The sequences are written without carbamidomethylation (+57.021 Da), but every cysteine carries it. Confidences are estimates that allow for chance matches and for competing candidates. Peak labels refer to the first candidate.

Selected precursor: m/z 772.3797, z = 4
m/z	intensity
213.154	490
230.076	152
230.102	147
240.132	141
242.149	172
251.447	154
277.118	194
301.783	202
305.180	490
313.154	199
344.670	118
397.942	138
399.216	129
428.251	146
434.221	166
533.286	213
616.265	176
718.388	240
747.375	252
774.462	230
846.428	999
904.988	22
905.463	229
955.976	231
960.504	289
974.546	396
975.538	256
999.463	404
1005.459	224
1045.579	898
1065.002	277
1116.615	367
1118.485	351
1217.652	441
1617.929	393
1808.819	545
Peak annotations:
m/z 213.154: b2
m/z 242.149: LQ internal
m/z 277.118: FE internal
m/z 305.180: y3
m/z 428.251: b4
m/z 434.221: y4
m/z 533.286: y5
m/z 774.462: y7
m/z 846.428: b8
m/z 974.546: y9
m/z 1045.579: y10
m/z 1116.615: y11
m/z 1217.652: y12
m/z 1808.819: y17
What it could be:
#1 VLQSAFEALMSTSEEDMTAAAEKLVESAK	0.90
PTMs: none | Elemental formula: C131H216N32O49S2 | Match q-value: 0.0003 | Source protein: Mannose-6-phosphate isomerase (SMACR_06928, A0A8S8ZS65) | Location: 148-176 | Residues the ladder does not order: V1-L2, Q3-S4, A5-A8, L9-T12, S13-M17, A21-E22, K23-L24, S27-K29

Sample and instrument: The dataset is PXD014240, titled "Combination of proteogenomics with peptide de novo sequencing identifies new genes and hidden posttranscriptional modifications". The sample originates from Sordaria macrospora. Experimental condition: strain: R19027 (wild type); genotype: wild type; genome: PRJNA391581; material: mycelium; time: 7 days; medium: BMM liquid medium; method: trypsin digestion, pH 8. Digested with trypsin.